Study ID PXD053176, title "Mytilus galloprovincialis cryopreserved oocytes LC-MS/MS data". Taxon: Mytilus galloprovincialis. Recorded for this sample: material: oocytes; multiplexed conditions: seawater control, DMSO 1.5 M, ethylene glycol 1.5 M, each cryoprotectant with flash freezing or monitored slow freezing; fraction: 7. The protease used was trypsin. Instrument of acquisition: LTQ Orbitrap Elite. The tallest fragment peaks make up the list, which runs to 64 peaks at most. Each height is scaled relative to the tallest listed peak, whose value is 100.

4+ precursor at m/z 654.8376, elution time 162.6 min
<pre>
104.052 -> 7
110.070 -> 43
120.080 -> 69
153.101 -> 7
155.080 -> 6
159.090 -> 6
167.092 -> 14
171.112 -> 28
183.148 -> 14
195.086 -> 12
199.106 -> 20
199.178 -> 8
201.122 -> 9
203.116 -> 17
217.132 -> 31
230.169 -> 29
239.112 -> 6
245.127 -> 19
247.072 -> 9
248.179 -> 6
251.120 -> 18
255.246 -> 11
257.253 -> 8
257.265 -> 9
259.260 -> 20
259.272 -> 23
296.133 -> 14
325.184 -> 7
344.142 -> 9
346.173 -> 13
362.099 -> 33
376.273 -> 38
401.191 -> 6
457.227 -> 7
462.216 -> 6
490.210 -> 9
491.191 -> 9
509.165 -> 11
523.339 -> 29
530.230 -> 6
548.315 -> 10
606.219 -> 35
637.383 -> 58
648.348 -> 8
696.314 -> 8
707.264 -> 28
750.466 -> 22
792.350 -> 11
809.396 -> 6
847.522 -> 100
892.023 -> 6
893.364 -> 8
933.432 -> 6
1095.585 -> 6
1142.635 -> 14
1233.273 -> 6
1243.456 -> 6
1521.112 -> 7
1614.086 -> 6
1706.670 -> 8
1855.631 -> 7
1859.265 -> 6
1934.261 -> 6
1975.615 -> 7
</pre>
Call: TPFMDDIILSFGHTGHPLNFK(+229.16), probability 99%
Modified residues: a TMT 6/10/11-plex tag on K21 | Calculated monoisotopic mass: 2615.3409 Da | Cleavages seen: 10 of 20
Peak identities:
<pre>
104.052 -> 7 [immonium M]
110.070 -> 43 [immonium H]
120.080 -> 69 [immonium F]
153.101 -> 7 [?]
155.080 -> 6 [?]
159.090 -> 6 [?]
167.092 -> 14 [internal GH-CO]
171.112 -> 28 [a2]
183.148 -> 14 [?]
195.086 -> 12 [internal GH]
199.106 -> 20 [b2]
199.178 -> 8 [?]
201.122 -> 9 [internal LS]
203.116 -> 17 [?]
217.132 -> 31 [internal PF-CO]
230.169 -> 29 [cleaved tag]
239.112 -> 6 [internal HT]
245.127 -> 19 [internal PF]
247.072 -> 9 [internal MD]
248.179 -> 6 [?]
251.120 -> 18 [?]
255.246 -> 11 [?]
257.253 -> 8 [?]
257.265 -> 9 [?]
259.260 -> 20 [?]
259.272 -> 23 [?]
296.133 -> 14 [internal GHT]
325.184 -> 7 [internal PLN]
344.142 -> 9 [internal DDI]
346.173 -> 13 [b3]
362.099 -> 33 [internal MDD]
376.273 -> 38 [y1]
401.191 -> 6 [?]
457.227 -> 7 [internal DDII]
462.216 -> 6 [?]
490.210 -> 9 [?]
491.191 -> 9 [internal PFMD]
509.165 -> 11 [internal FMDD]
523.339 -> 29 [y2]
530.230 -> 6 [?]
548.315 -> 10 [?]
606.219 -> 35 [internal PFMDD]
637.383 -> 58 [y3]
648.348 -> 8 [?]
696.314 -> 8 [?]
707.264 -> 28 [b6]
750.466 -> 22 [y4]
792.350 -> 11 [?]
809.396 -> 6 [?]
847.522 -> 100 [y5]
892.023 -> 6 [?]
893.364 -> 8 [?]
933.432 -> 6 [b8]
1095.585 -> 6 [?]
1142.635 -> 14 [y8]
1233.273 -> 6 [?]
1243.456 -> 6 [?]
1521.112 -> 7 [?]
1614.086 -> 6 [?]
1706.670 -> 8 [?]
1855.631 -> 7 [?]
1859.265 -> 6 [?]
1934.261 -> 6 [?]
1975.615 -> 7 [?]
</pre>